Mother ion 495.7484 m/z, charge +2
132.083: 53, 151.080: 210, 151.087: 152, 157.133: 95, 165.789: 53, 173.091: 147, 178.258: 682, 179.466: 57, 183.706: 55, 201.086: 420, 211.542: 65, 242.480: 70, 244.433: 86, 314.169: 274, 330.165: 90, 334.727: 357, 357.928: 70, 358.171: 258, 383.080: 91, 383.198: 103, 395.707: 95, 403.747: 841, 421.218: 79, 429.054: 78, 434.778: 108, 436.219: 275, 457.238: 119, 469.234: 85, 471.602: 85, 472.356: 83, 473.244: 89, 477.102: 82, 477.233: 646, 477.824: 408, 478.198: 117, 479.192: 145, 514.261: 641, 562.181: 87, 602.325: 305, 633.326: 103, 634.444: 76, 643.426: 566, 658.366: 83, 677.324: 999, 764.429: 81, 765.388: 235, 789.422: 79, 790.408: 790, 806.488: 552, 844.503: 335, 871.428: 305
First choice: AEIYGVTHT - 0.99
Molecular formula: C44H67N11O15
Mass error: +0.4 ppm
Backbone bonds with an ion: 6 of 8
Protein: Pre-mRNA-splicing factor SYF1 (XAB2, Q9HCS7)
Location: 640-648
Stretches of unproven order: A1-E2, T7-H8
Peaks accounted for: 677.324 y6, 790.408 y7, 477.233 b4, 514.261 y5, 201.086 b2, 871.428 b8, 436.219 b8++, 314.169 b3, 358.171 y3, 173.091 a2, 457.238 y4, 633.326 b6, 395.707 y7++

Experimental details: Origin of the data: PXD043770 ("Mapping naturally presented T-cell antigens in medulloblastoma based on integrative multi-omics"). Species of origin: Homo sapiens. The spectra come from peptides that were not subjected to protease digestion. MS instrument: Orbitrap Fusion Lumos | fragmentation: CID.